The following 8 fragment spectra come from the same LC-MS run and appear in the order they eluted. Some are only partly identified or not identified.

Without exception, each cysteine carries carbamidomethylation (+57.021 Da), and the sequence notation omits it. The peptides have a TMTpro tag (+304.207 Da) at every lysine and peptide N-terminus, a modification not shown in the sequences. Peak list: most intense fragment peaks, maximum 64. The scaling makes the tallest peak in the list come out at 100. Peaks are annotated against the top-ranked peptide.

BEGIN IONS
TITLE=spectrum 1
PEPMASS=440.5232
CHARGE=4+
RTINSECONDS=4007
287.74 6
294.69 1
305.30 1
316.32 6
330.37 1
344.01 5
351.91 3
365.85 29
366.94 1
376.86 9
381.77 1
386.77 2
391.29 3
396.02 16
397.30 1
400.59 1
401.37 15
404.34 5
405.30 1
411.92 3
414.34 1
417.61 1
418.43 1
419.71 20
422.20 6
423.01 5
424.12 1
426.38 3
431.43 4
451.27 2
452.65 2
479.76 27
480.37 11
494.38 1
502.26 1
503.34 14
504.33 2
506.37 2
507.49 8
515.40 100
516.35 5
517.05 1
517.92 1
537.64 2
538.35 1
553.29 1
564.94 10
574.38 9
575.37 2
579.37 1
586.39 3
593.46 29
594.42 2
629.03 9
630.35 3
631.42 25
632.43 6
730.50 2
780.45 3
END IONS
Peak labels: y4^2 = 386.77; y6^2 = 479.76; y7^2 = 515.40; y8^2 = 564.94; y9^2 = 593.46; y9^3 = 396.02; y10^2 = 629.03; y10^3 = 419.71; b1 = 404.34; b2 = 503.34; b3 = 574.38; b4 = 631.42; b5 = 730.50; b5^2 = 365.85; b6^2 = 401.37; b10^2 = 586.39; b1 isotope = 405.30; b2 isotope = 504.33; b3 isotope = 575.37; b4 isotope = 632.43
Putative IDs:
- VVAGVAN(deam)ALAHK, very high
Formula: C67[13C]14H137N17[15N]4O21 | Monoisotopic mass: 1758.0649 Da | Precursor neutral mass: 1758.064 Da | Order not shown by the fragments: N7-A8, L9-A10, H11-K12

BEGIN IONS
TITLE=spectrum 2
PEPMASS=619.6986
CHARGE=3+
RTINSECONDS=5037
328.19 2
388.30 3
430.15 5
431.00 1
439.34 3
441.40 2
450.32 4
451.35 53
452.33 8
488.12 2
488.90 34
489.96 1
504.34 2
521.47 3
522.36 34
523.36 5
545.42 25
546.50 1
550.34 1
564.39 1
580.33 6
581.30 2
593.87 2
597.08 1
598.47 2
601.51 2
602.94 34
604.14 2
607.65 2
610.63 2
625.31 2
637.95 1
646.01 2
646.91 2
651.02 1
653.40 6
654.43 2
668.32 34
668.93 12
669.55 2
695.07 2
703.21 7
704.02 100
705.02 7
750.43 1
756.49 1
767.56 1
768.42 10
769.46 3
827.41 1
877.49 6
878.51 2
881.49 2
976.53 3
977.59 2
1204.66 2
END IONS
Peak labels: y1 = 451.35; y2 = 522.36; y3 = 653.40; y4 = 768.42; y5 = 881.49; y5^2 = 441.40; b2 = 580.33; b5 = 877.49; b5^2 = 439.34; b6 = 976.53; b6^2 = 488.90; b7^2 = 545.42; b8 = 1204.66; b8^2 = 602.94; b9^2 = 668.32; b10^2 = 704.02; b5-H2O^2 = 430.15; y2 isotope = 523.36; b2 isotope = 581.30; y3 isotope = 654.43; y4 isotope = 769.46; b5 isotope = 878.51; b6 isotope = 977.59
Putative IDs:
- FQPSLVLDMAK, very high
Formula: C73[13C]14H143N15[15N]4O22S | Monoisotopic mass: 1856.0727 Da | Precursor neutral mass: 1856.074 Da | Cleavage: one end was not made by the enzyme | Order not shown by the fragments: F1-Q2, P3-L5

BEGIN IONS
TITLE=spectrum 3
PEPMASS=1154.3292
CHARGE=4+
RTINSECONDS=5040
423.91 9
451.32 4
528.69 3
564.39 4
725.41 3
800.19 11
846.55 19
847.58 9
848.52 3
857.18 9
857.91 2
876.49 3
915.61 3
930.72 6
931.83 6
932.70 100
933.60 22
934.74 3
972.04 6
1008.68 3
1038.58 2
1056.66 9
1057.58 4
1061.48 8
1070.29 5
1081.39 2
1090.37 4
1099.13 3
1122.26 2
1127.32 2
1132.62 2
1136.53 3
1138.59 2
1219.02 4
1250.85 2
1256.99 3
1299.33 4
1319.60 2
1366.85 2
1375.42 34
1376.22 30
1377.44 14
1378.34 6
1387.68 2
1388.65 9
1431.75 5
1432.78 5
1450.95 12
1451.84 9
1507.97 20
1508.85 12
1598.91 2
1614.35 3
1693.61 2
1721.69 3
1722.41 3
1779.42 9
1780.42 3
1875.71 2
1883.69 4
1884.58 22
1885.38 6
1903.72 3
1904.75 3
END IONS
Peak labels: y1 = 451.32; y2 = 564.39; y5 = 846.55; y5^2 = 423.91; y7 = 1056.66; y10 = 1387.68; y12 = 1598.91; y12^2 = 800.19; y13^2 = 857.18; y14^2 = 930.72; y16^2 = 1008.68; y22^2 = 1375.42; y23^3 = 1061.48; y24^3 = 1099.13; b4 = 725.41; b11 = 1431.75; b12^2 = 932.70; b18^2 = 1299.33; b21^2 = 1450.95; b22^2 = 1507.97; y5 isotope = 847.58; y7 isotope = 1057.58; b11 isotope = 1432.78
Putative IDs:
- FSAN(deam)GGCGYVLKPGCMCQGVFNPNSEDPLPGQLK isolated at M+2, high
Formula: C183[13C]21H318N46[15N]6O60S4 | Monoisotopic mass: 4611.2840 Da | Precursor neutral mass: 4613.288 Da (M+2 peak) | Order not shown by the fragments: F1-N4, G5-V10, P13-Q18, G19-V20, P23-N24, S25-D27, P28-L29, P30-Q32

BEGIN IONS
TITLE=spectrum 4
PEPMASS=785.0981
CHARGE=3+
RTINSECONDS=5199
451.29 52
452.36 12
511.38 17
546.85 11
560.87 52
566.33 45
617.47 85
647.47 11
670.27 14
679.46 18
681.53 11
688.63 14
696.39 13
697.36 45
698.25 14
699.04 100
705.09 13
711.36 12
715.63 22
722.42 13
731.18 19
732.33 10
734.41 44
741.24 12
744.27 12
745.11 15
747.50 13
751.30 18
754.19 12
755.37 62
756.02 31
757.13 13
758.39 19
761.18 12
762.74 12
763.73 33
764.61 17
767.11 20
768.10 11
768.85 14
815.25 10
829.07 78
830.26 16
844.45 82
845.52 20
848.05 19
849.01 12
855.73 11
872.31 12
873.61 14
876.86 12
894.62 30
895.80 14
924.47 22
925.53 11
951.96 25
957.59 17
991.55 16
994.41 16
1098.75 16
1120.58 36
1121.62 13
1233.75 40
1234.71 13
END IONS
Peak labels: y1 = 451.29; y2 = 566.33; y3 = 697.36; y4 = 844.45; y5 = 957.59; y6 = 1120.58; y9^2 = 715.63; b4 = 647.47; b6 = 924.47; b7^2 = 511.38; b8^2 = 560.87; b9 = 1233.75; b10^2 = 699.04; b11^2 = 755.37; b12^2 = 829.07; b13^2 = 894.62; b14^2 = 951.96; y7^2 or b9^2 = 617.47; y1 isotope = 452.36; y3 isotope = 698.25; y4 isotope = 845.52; b6 isotope = 925.53; y6 isotope = 1121.62; b9 isotope = 1234.71
Putative IDs:
- SAAIYNPVIYIM(ox)MN(deam)K, very high
Formula: C95[13C]14H175N19[15N]4O29S2 | Monoisotopic mass: 2352.2719 Da | Precursor neutral mass: 2352.272 Da | Order not shown by the fragments: S1-I4, Y5-N6

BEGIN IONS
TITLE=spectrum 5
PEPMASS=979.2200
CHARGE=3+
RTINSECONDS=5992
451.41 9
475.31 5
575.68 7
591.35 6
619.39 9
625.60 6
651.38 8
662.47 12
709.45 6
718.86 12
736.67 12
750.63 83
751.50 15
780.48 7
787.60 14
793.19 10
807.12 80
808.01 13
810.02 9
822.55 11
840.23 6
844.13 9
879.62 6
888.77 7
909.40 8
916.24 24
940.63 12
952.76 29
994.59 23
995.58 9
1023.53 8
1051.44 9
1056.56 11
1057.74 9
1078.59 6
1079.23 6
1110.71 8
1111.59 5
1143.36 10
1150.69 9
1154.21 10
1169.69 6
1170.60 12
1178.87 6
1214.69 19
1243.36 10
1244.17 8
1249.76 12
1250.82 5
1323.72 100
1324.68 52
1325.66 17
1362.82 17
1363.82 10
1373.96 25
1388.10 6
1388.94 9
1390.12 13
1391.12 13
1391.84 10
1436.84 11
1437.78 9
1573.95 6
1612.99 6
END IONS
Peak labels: y1 = 451.41; y3 = 651.38; y4 = 780.48; y5 = 909.40; y6 = 1056.56; y7 = 1169.69; y9 = 1323.72; y9^2 = 662.47; y10 = 1436.84; y10^2 = 718.86; y11 = 1573.95; y11^2 = 787.60; y12^2 = 844.13; b2 = 475.31; b4 = 709.45; b5 = 822.55; b6 = 879.62; b7 = 994.59; b9 = 1150.69; b10 = 1249.76; b11 = 1362.82; b12^2 = 750.63; b13 = 1612.99; b13^2 = 807.12; b16^2 = 940.63; b18^2 = 1078.59; b19^2 = 1143.36; b21^2 = 1243.36; a8 = 1023.53; b7 isotope = 995.58; b10 isotope = 1250.82; y9 isotope = 1324.68; b11 isotope = 1363.82; y10 isotope = 1437.78
Putative IDs:
- AVSFIGN(deam)GVVIHLPGLFEEAEK, very high
Formula: C124[13C]14H217N27[15N]4O38 | Monoisotopic mass: 2934.6352 Da | Precursor neutral mass: 2934.638 Da | Order not shown by the fragments: A1-V2, S3-F4, G8-V9, P14-G15, A20-E21

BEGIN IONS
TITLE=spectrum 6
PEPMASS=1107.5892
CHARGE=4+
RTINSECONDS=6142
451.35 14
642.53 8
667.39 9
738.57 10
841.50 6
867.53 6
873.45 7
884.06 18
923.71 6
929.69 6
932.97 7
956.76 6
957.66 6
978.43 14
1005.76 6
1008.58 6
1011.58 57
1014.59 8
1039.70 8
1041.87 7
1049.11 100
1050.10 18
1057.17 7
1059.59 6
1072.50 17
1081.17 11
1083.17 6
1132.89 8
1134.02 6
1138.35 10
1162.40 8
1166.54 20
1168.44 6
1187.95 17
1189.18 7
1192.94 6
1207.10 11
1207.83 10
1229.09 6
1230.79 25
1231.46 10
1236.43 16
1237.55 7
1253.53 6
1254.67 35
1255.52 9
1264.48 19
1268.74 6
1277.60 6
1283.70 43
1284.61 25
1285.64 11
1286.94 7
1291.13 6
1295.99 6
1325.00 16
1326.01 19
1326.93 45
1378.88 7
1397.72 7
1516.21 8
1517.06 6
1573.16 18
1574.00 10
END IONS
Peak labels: y1 = 451.35; y3 = 667.39; y4 = 738.57; y5 = 867.53; y6 = 1014.59; y9 = 1283.70; y9^2 = 642.53; y13^2 = 841.50; y29^3 = 1162.40; b21^2 = 1325.00; b27^3 = 1081.17; b29^3 = 1138.35; y10-H2O = 1378.88; b7-H2O = 1011.58; y9 isotope = 1284.61
Putative IDs:
- LGTIRPSSSVMNMHEIYTVLNPGEVLPTAFEASEK isolated at M+1, moderate
Precursor neutral mass: 4426.328 Da (M+1 peak)

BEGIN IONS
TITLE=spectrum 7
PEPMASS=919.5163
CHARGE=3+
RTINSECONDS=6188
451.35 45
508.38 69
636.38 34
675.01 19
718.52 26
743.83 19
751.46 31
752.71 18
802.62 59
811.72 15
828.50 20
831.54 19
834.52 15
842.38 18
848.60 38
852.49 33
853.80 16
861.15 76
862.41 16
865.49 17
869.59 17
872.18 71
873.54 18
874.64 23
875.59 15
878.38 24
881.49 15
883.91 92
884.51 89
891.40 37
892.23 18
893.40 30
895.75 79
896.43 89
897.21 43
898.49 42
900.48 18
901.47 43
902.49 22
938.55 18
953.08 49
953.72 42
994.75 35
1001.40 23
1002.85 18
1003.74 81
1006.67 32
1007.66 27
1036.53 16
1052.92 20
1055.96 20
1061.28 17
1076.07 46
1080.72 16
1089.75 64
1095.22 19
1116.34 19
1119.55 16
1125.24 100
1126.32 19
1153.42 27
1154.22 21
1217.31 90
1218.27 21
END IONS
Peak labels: y1 = 451.35; y2 = 508.38; y4 = 636.38; y5 = 751.46; y6 = 852.49; y8 = 1036.53; y15^2 = 898.49; b10^2 = 718.52; b12^2 = 811.72; b13^2 = 861.15; b14^2 = 896.43; b15^2 = 953.08; b16^2 = 1003.74; b17^2 = 1061.28; b18^2 = 1089.75; b19^2 = 1125.24; y6-H2O = 834.52; b12-H2O^2 = 802.62; b16-H2O^2 = 994.75; b18-H2O^2 = 1080.72; b19-H2O^2 = 1116.34
Putative IDs:
- LITTNDCILSSVVALTN(deam)GAGK, moderate
Precursor neutral mass: 2755.527 Da

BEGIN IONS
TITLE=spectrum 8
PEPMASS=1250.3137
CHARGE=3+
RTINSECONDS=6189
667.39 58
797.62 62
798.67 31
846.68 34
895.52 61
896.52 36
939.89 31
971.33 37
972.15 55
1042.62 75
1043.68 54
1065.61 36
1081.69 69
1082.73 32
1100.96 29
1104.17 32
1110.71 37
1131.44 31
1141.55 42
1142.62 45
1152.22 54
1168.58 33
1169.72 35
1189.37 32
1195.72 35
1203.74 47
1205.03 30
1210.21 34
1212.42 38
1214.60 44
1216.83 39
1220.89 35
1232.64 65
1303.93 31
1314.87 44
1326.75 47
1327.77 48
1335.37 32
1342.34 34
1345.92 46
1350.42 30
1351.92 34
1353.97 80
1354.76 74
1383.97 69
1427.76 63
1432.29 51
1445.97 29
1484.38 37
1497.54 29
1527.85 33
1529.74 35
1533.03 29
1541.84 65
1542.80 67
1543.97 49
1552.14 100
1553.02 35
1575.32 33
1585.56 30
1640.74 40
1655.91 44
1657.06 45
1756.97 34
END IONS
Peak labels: y3 = 667.39; y5 = 895.52; y6 = 1042.62; y7 = 1141.55; y9 = 1326.75; y10 = 1427.76; y14^2 = 939.89; y19^2 = 1203.74; b6 = 1081.69; b7 = 1168.58; b11 = 1542.80; b12 = 1655.91; b13 = 1756.97; b17^2 = 1110.71; b22^2 = 1353.97; y5 isotope = 896.52; y6 isotope = 1043.68; b6 isotope = 1082.73; y9 isotope = 1327.77; b11 isotope = 1543.97; b12 isotope = 1657.06
Putative IDs:
- YWVNTLSSSSLLTNADYTTGQVFDLSEK isolated at M+1, moderate
Precursor neutral mass: 3747.919 Da (M+1 peak)

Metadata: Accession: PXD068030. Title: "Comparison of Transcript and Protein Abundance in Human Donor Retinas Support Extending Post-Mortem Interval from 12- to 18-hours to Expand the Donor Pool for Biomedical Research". The specimen is from Homo sapiens. Retina punches were lysed in SDS/TEAB by bead beating and sonication, then S-Trap trypsin digested and TMTpro 16-plex labelled. The mixture was split into 20 online high-pH fractions, then run on low-pH 140-min RP LC on an Orbitrap Eclipse with SPS-MS3. Conditions of this sample: material: retina (macular punch inferior to fovea); mixed in multiplex: post-mortem interval 12 h and 18 h, 7 donors; fraction: high pH fraction 32% acetonitrile. Proteins were digested with trypsin. The peptide ions were fragmented by CID; the mass spectrometer was Orbitrap Eclipse. Expect fragment mass errors of up to 0.5 m/z.